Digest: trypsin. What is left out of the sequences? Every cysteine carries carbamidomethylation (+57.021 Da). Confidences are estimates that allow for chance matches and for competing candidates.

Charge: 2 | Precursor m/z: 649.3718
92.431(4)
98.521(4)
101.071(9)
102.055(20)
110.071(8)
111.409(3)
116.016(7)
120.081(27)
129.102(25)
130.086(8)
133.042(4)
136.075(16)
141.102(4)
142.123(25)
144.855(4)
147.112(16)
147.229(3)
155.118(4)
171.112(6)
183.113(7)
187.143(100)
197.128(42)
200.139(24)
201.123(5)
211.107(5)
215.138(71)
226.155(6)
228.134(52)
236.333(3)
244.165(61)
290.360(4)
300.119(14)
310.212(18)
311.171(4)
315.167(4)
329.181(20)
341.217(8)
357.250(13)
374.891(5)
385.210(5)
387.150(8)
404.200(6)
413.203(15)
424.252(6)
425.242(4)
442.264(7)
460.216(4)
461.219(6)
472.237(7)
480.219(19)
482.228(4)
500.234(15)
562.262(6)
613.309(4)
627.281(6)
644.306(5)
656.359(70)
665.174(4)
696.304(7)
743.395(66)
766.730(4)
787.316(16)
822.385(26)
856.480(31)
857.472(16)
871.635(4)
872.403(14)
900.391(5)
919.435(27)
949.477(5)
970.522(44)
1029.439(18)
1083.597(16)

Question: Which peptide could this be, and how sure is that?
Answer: ITINLSPSDLPK - 99%

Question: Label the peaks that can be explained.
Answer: 147.112 = y1; 244.165 = y2; 357.250 = y3; 656.359 = y6; 743.395 = y7; 856.480 = y8; 970.522 = y9; 1083.597 = y10; 215.138 = b2; 442.264 = b4; 129.102 = y1-H2O; 130.086 = y1-NH3; 226.155 = y2-H2O; 197.128 = b2-H2O; 310.212 = b3-H2O; 424.252 = b4-H2O; 425.242 = b4-NH3; 187.143 = a2; 183.113 = int LS-H2O; 200.139 = int IN-CO; 201.123 = int LS; 228.134 = int IN; 300.119 = int PSD; 311.171 = int TIN-H2O; 315.167 = int NLS; 329.181 = int TIN; 341.217 = int INL; 385.210 = int LSPS; 387.150 = int SPSD; 413.203 = int PSDL

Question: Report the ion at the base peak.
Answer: At m/z 187.143 the ion is a2, which denotes the first 2 residues (IT), charge 1+, minus CO.

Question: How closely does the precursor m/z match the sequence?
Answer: The computed m/z is 649.3717; the error is therefore +0.1 ppm.

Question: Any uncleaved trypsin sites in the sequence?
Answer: No missed cleavages.